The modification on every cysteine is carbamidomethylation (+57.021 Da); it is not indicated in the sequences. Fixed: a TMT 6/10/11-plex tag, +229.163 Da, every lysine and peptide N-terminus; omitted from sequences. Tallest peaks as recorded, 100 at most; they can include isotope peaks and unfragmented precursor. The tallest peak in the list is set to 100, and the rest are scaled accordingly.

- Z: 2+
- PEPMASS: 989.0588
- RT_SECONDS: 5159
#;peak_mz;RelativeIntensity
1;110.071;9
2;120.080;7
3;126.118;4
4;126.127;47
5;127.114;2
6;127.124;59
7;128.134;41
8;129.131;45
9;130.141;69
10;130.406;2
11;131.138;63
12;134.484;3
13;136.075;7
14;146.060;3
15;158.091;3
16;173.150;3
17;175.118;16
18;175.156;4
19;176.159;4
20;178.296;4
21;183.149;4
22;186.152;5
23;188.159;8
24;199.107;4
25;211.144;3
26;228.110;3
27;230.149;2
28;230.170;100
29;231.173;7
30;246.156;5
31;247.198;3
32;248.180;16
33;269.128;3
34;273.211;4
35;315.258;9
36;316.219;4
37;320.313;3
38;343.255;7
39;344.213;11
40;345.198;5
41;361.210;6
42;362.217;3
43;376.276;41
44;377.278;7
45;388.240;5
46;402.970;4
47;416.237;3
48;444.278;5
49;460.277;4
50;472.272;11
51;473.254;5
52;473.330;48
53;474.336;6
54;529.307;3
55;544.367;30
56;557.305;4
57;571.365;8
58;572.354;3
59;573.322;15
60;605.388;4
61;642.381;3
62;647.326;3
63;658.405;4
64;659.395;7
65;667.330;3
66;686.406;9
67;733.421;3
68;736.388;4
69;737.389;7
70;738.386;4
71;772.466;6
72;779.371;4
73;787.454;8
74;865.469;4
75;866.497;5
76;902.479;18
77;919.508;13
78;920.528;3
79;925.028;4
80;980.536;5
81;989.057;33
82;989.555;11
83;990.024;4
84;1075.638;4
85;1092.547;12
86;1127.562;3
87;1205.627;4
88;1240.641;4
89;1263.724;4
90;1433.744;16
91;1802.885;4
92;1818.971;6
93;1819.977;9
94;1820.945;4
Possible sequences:
1. NQTLTDW[+3.9949]LLDAPK (90%)
Elemental formula: C83[13C]8H147N19[15N]2O27
Monoisotopic mass: 1976.0984 Da
Precursor error: +2.3 ppm
Matched intensity: 71%
Cleavages seen: 12 of 12
Residues whose order the peaks leave open: none
Identified fragments:
| m/z | ion |
|---|---|
| 376.276 | y1 |
| 473.330 | y2 |
| 544.367 | y3 |
| 659.395 | y4 |
| 772.466 | y5 |
| 1075.638 | y7 |
| 344.213 | b1 |
| 472.272 | b2 |
| 573.322 | b3 |
| 686.406 | b4 |
| 787.454 | b5 |
| 902.479 | b6 |
| 1092.547 | b7 |
| 1205.627 | b8 |
| 1433.744 | b10 |
| 316.219 | a1 |
| 444.278 | a2 |
| 658.405 | a4 |
| 980.536 | parent-NH3 2+ |
| 989.057 | parent 2+ |
| 230.170 | intact tag |
| 126.118 | reporter |
| 126.127 | reporter |
| 127.124 | reporter |
| 128.134 | reporter |
| 129.131 | reporter |
| 130.141 | reporter |
| 131.138 | reporter |
| 231.173 | intact tag M+1 |
| 377.278 | y1 M+1 |
| 474.336 | y2 M+1 |
| 989.555 | parent 2+ M+1 |

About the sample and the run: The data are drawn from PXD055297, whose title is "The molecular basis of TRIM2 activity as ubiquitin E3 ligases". Organisms in this study: Homo sapiens and Mus musculus. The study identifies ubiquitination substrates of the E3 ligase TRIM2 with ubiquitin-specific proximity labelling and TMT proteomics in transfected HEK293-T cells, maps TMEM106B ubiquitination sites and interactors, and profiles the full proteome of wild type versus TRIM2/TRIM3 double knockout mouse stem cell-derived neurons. Sample conditions: method: TMT isobaric labelling, high pH reversed-phase fractionation, nanoLC-MS/MS DDA; fraction: fraction 3. Proteins were subjected to digestion with trypsin. The fragments were produced by HCD.